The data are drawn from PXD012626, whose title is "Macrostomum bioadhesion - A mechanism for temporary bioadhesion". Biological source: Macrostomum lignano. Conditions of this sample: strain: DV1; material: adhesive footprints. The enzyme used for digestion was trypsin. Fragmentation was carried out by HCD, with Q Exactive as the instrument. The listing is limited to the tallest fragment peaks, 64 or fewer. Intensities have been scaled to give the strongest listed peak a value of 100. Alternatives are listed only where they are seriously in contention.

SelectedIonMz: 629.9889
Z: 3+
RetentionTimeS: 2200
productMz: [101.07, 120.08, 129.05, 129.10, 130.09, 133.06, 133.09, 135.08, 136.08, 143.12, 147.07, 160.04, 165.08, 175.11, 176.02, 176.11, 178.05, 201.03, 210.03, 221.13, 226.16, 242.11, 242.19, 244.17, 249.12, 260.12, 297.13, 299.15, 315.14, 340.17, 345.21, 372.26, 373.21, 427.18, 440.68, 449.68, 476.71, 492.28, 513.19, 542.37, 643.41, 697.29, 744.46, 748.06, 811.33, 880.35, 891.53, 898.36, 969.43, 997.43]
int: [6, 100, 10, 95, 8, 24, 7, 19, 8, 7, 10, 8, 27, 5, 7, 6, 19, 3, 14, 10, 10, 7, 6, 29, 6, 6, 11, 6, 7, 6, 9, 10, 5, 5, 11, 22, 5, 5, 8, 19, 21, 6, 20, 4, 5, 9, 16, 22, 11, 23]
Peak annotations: 120.08 (imm(F)), 129.10 (y(1)-H2O), 244.17 (y(2)), 997.43 (b(9)), 449.68 (b(8)^2), 898.36 (b(8)), 643.41 (y(6)), 744.46 (y(7)), 542.37 (y(5)), 891.53 (y(8)), 440.68 (b(8)-H2O^2), 969.43 (a(9)), 226.16 (y(2)-H2O), 221.13 (int(FT-CO)), 372.26 (y(3)), 880.35 (b(8)-H2O), 130.09 (y(1)-NH3), 242.11 (int(TTG-H2O)), 260.12 (int(TTG)), 249.12 (int(FT)), 242.19 (int(LK)), 697.29 (b(6)), 373.21 (int(TTGL)), 811.33 (b(7)), 201.03 (b(2))
Putative IDs:
- C[+39.9949]GGPWRNSVFTTGLKPK (confidence 70%)
- anything else (confidence 30%)